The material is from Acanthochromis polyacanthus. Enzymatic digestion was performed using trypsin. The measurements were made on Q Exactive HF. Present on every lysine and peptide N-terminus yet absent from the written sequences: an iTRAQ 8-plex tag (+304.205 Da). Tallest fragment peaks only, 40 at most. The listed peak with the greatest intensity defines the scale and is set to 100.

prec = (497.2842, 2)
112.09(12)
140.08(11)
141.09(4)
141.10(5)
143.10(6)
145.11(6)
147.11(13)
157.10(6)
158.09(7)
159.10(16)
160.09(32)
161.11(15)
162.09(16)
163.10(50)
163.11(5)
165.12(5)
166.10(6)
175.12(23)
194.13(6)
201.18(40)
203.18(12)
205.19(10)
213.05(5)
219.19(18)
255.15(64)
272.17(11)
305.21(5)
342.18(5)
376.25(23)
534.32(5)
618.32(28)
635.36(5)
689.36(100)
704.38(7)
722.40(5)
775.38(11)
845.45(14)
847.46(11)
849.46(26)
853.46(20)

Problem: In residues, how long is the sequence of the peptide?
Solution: 7 amino acid residues.

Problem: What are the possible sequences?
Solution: ASATSPR
Probability: 0.99
Next best: -

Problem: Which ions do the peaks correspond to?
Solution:
y2-NH3	255.15
y6	618.32
b1	376.25
y1	175.12
immonium R-NH3	112.09
y2	272.17
b5-H2O	704.38
y1-NH3	158.09
b5	722.40
y3-NH3	342.18
b4	635.36
b3	534.32
cleaved tag	305.21

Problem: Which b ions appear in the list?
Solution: b1, b3, b4 and b5.